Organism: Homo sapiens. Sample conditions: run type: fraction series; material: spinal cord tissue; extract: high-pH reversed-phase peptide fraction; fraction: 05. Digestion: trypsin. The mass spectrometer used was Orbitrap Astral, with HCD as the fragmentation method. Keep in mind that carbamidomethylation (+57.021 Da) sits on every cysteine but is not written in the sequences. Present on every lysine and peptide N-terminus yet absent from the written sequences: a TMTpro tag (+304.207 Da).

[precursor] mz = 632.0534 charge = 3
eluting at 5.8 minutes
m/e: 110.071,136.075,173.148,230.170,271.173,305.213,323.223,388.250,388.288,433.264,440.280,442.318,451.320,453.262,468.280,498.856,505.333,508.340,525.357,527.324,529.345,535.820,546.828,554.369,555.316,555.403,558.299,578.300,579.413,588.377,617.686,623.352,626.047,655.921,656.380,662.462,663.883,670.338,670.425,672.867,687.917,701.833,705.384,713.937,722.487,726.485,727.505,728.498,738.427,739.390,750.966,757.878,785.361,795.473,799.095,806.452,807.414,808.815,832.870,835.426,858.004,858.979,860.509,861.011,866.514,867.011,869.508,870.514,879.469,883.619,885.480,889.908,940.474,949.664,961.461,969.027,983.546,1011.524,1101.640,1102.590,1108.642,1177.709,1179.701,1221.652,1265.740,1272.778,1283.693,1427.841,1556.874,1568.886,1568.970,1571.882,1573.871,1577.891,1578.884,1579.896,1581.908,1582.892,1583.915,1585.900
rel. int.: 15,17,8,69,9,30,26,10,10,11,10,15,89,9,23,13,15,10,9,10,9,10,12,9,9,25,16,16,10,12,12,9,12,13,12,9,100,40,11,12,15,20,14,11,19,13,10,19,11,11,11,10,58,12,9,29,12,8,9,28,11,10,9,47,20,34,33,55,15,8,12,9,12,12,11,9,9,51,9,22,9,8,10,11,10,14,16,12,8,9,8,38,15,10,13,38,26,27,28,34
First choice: YSDDLLKK - 0.99
Elemental formula: C68[13C]21H147N13[15N]6O24
Precursor error: -0.5 ppm
Matched intensity: 24%
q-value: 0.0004
Source protein: Queuosine 5'-phosphate N-glycosylase/hydrolase (QNG1, Q5T6V5)
Precursor neutral mass: 1893.138 Da
Ions assigned: 136.075 -> imm. Y, 305.213 -> whole tag, 440.280 -> a(1), 442.318 -> y(2)++, 451.320 -> y(1), 468.280 -> b(1), 498.856 -> y(3)++, 527.324 -> a(2), 555.316 -> b(2), 555.403 -> y(4)++, 626.047 -> p-H2O+++, 670.338 -> b(3), 670.425 -> y(6)++, 713.937 -> y(7)++, 785.361 -> b(4), 883.619 -> y(2), 1011.524 -> b(6)